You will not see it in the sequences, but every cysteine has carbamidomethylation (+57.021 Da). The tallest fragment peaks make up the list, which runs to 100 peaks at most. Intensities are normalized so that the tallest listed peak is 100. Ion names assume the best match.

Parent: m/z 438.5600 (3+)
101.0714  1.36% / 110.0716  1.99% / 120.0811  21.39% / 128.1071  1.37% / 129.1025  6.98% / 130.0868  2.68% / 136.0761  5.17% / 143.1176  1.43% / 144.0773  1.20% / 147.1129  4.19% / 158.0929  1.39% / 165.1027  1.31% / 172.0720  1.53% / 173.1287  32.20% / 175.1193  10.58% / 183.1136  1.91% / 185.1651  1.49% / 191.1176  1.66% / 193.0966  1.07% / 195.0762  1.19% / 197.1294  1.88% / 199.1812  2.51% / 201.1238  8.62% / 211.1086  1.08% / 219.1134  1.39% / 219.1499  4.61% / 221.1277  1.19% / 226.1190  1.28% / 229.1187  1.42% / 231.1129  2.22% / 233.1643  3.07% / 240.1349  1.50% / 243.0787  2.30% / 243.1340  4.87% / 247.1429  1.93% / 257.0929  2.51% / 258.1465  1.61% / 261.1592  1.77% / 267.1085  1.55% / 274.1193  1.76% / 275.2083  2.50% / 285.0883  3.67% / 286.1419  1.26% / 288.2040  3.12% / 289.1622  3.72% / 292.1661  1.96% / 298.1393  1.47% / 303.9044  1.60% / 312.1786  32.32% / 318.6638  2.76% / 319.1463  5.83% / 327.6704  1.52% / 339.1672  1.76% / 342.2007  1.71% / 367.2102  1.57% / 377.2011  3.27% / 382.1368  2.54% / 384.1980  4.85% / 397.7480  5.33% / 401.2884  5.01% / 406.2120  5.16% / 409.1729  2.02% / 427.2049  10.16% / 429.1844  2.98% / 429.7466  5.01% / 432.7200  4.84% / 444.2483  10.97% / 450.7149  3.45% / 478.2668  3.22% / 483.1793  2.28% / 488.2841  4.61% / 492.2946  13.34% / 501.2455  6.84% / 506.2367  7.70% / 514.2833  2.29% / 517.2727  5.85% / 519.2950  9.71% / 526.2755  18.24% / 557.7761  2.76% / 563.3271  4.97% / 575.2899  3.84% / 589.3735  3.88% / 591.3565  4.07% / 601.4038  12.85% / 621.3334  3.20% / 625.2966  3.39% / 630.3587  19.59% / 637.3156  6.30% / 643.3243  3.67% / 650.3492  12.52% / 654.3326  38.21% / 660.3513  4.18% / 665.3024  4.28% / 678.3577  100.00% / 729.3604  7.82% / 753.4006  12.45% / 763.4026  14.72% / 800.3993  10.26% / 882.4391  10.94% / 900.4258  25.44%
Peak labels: 101.0714 (imm. Q), 110.0716 (imm. H), 120.0811 (imm. F), 144.0773 (a2), 158.0929 (y1-17), 172.0720 (b2), 175.1193 (y1), 312.1786 (y2), 318.6638 (y5-18^2), 327.6704 (y5^2), 342.2007 (LEV internal), 377.2011 (y6^2), 427.2049 (y3), 432.7200 (y7-18^2), 526.2755 (y4), 654.3326 (y5), 753.4006 (y6), 882.4391 (y7)
Putative peptide: NGFLEVQVDHR
ID confidence: confident
Close rivals: none found
Modified residues: none
Monoisotopic mass: 1312.6524 Da
Mass error: +4.4 ppm
Matched intensity: 26%
Backbone bonds with an ion: 8 of 10

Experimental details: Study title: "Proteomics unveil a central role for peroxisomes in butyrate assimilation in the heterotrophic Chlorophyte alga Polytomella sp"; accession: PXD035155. The sample derives from Polytomella sp. SAG 198.80. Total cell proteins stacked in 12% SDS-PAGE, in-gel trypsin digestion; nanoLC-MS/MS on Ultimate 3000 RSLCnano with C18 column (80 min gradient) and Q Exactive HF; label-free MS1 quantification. Protein cleavage by trypsin. What were the spectra measured on? Q Exactive HF.